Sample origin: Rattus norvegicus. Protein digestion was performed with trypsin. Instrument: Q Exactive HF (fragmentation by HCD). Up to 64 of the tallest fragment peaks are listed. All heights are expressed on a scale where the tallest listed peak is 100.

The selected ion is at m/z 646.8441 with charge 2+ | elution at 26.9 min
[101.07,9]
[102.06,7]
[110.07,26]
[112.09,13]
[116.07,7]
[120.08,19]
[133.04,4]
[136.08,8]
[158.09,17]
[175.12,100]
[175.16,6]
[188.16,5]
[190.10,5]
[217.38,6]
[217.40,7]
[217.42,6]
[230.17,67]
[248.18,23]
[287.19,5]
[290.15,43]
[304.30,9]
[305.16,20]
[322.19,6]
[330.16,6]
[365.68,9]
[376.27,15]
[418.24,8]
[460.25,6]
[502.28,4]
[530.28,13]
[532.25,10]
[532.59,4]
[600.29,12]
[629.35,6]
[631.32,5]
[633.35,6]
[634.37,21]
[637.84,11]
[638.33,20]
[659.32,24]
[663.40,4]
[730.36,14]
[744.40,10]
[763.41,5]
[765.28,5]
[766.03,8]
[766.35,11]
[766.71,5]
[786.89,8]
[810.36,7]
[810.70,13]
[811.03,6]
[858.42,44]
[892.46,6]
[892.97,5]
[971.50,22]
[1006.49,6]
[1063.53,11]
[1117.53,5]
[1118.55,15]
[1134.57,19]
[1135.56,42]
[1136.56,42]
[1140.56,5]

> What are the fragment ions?
mz,ion
101.07,imm Q
102.06,imm E
112.09,imm R-NH3
120.08,imm F
158.09,y1-NH3
175.12,y1
230.17,tag ion
287.19,b1
305.16,y2-NH3
322.19,y2
418.24,y3-NH3
502.28,a3
530.28,b3
631.32,a4
634.37,y5
637.84,p-H2O²⁺
638.33,p-NH3²⁺
659.32,b4
730.36,b5
763.41,y6
858.42,b6
892.46,y7
971.50,b7
1006.49,y8
1118.55,b8

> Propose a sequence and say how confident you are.
(+229.16)-GNEEAQIFR (0.99)